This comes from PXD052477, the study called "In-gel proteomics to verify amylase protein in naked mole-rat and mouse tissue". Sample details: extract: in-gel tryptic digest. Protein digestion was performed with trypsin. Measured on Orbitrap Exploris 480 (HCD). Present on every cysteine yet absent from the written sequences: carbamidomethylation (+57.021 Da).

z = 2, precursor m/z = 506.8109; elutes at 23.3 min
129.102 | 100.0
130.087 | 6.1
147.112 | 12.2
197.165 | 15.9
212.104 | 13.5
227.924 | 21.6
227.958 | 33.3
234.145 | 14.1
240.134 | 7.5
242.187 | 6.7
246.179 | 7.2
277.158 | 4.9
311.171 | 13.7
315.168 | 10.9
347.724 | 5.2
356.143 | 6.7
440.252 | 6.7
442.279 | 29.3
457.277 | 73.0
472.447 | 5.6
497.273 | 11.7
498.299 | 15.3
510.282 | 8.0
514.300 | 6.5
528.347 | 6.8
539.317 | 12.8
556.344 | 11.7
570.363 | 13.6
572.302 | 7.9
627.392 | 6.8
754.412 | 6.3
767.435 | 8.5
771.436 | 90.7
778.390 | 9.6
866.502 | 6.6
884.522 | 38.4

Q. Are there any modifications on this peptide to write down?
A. No, none.

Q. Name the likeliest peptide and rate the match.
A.
1. KISNLPNVK (confidence 99%)

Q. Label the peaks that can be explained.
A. 147.11 [y1], 246.18 [y2], 457.28 [y4], 570.36 [y5], 771.44 [y7], 884.52 [y8], 242.19 [b2], 556.34 [b5], 767.44 [b7], 866.50 [b8], 129.10 [y1-H2O], 130.09 [y1-NH3], 440.25 [y4-NH3], 754.41 [y7-NH3], 539.32 [b5-NH3], 528.35 [a5], 498.30 [parent-NH3++], 212.10 [int(PN)], 311.17 [int(PNV)], 315.17 [int(ISN)]

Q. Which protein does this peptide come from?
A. glutathione transferase (LOC110343871, A0AAX6S4M9, Heterocephalus glaber), residues 101 to 109.